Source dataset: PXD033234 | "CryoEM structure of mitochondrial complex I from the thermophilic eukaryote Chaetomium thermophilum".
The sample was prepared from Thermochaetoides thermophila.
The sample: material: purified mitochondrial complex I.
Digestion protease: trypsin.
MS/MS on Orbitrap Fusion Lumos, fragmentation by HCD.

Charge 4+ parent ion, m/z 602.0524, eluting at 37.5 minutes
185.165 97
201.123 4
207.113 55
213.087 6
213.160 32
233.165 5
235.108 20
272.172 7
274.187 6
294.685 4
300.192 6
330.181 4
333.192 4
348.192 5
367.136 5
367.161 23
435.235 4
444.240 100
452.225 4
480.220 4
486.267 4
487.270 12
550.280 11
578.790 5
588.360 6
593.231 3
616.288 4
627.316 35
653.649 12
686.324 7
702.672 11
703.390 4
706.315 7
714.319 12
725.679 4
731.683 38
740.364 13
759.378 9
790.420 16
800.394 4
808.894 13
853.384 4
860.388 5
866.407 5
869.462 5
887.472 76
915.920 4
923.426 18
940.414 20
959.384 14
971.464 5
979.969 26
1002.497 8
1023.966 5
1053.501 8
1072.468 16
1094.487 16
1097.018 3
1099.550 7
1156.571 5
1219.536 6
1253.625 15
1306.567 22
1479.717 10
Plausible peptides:
  VLSFINDHPEPGPDPSDRVWK, almost certain
Elemental formula: C109H161N29O33
Calculated mass: 2404.1812 Da
Bond coverage: 16 of 20
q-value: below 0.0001
Source protein: serine--tRNA ligase (CTHT_0007410, G0RYP4)
Location: 208-228
Organism: Chaetomium thermophilum
Measured neutral mass: 2404.180 Da
Ions assigned:
185.165,a2
201.123,int LS
207.113,int SF-28
213.087,int PD
213.160,b2
235.108,int SF
294.685,y4^2+
300.192,b3
330.181,int LSF-18
333.192,y2
348.192,int LSF
367.136,int NDH
367.161,int PGPD
435.235,y7-18^2+
444.240,y7^2+
480.220,int INDH
550.280,y9^2+
578.790,y10^2+
588.360,y4
627.316,y11^2+
653.649,y17^3+
702.672,y18^3+
703.390,y5
731.683,y19^3+
740.364,y13^2+
790.420,y6
808.894,y14^2+
866.407,y15^2+
869.462,y7-18
887.472,y7
923.426,y16^2+
971.464,y17-17^2+
979.969,y17^2+
1002.497,y8
1053.501,y18^2+
1097.018,y19^2+
1099.550,y9
1156.571,y10
1253.625,y11
1479.717,y13